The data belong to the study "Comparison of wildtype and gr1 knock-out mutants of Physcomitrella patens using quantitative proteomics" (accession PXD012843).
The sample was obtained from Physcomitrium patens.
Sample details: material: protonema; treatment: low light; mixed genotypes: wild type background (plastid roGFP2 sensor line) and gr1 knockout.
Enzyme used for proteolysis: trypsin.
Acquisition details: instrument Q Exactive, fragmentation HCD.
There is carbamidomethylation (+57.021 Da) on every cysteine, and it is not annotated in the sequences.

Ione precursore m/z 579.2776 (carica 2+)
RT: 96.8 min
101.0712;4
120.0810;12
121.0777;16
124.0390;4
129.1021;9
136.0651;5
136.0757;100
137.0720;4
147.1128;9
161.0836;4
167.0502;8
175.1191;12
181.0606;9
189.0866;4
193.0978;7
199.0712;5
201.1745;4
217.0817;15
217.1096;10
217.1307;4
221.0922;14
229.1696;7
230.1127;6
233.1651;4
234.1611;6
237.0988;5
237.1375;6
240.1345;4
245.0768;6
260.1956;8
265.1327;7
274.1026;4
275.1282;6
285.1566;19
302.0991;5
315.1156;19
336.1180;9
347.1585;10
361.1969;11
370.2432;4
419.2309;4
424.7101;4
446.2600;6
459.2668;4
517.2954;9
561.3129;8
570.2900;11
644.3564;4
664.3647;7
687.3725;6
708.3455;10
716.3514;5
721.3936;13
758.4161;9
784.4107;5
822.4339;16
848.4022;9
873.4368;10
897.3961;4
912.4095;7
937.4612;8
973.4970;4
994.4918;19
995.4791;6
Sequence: YGDTGFAGEIK
Match probability: 99%
Theoretical neutral mass: 1156.5401 Da
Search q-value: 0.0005
Protein match: glutamate synthase (ferredoxin) (LOC112286024, A0A7I4EPB0)
Precursor neutral mass: 1156.541 Da
Stretches of unproven order: G8-E9
Peak assignments: 147.1128 = y_1, 260.1956 = y_2, 446.2600 = y_4, 517.2954 = y_5, 664.3647 = y_6, 721.3936 = y_7, 361.1969 = y_7++, 822.4339 = y_8, 937.4612 = y_9, 994.4918 = y_10, 221.0922 = b_2, 336.1180 = b_3, 129.1021 = y_1-H2O, 193.0978 = a_2, 189.0866 = DT-CO internal, 199.0712 = DT-H2O internal, 217.0817 = DT internal, 274.1026 = GDT internal, 120.0810 = imm F, 136.0757 = imm Y
Likely also present: DEGM[Oxidation]M[Oxidation]SLWR, charge 2, m/z 578.74; its peaks: 175.1191 = y_1, 245.0768 = b_2, 302.0991 = b_3, 561.3129 = y_4, 708.3455 = y_5, 912.4095 = y_7